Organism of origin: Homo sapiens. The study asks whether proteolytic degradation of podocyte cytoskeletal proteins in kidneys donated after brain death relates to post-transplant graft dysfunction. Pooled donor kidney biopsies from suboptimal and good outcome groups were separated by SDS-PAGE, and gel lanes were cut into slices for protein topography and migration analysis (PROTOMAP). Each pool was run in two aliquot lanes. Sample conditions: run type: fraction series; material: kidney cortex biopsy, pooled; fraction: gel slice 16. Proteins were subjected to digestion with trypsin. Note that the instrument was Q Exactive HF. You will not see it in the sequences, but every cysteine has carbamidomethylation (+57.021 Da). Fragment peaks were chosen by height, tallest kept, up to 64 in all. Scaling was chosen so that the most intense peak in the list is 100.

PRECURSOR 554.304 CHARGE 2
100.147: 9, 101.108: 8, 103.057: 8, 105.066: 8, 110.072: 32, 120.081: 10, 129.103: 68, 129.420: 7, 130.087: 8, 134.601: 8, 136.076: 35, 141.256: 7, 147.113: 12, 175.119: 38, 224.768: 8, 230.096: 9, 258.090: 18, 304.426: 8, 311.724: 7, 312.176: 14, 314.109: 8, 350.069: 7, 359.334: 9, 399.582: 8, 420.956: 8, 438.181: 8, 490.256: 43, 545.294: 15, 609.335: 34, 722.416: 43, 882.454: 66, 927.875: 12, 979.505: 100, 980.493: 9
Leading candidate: KPCITYGLR - 99%
Elemental formula: C49H82N14O13S
Intensity explained: 59%
Cleavages seen: 5 of 8
Protein: Cytosolic non-specific dipeptidase (CNDP2, Q96KP4)
Explained peaks: a1 at 101.108; imm. Y at 136.076; y1 at 175.119; internal PC-CO at 230.096; internal PC at 258.090; y8++ at 490.256; prec-H2O++ at 545.294; y5 at 609.335; y6 at 722.416; y7 at 882.454; y8 at 979.505